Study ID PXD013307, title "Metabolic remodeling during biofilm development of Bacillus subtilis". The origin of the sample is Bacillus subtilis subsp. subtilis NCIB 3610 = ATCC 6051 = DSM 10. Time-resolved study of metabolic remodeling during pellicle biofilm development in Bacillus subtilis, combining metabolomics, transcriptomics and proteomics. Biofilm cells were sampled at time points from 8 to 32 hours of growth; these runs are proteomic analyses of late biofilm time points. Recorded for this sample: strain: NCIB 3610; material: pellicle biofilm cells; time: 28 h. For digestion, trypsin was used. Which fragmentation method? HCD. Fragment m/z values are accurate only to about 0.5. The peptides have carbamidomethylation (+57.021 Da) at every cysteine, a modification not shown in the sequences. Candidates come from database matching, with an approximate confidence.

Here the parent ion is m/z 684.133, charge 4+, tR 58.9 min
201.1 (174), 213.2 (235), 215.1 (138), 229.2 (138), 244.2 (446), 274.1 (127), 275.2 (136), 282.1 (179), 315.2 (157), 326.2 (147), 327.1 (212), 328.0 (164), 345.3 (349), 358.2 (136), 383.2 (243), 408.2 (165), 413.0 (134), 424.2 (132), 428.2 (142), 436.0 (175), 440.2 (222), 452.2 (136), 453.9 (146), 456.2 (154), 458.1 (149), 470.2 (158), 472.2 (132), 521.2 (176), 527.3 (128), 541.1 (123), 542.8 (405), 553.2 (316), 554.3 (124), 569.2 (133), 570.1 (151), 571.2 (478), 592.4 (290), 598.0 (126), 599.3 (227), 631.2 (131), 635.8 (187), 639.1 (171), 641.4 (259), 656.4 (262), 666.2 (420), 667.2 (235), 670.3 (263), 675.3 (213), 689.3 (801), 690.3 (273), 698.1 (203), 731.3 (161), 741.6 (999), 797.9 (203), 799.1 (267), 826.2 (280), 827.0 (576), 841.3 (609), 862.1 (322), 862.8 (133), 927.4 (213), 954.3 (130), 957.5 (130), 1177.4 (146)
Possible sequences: {"VIPAITSEAEAGISLVVHSEALAAEKK": "90%"}
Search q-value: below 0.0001
Protein match: Pyrroline-5-carboxylate reductase 3 (proG, Q00777)
Residues: 116-142
Observed mass: 2732.503 Da
Residues the ladder does not order: V1-I2, P3-A4, I5-E10, A11-G12, L15-V17, H18-E25
Annotated peaks:
213.2 b2
275.2 y2
282.1 a3
641.4 y6-H2O or y12(2+)
670.3 b14(2+)
698.1 y13(2+)
741.6 y14(2+)
797.9 y15(2+)
826.2 b17(2+)
841.3 y25(3+)
862.1 y17(2+)
1177.4 y23(2+)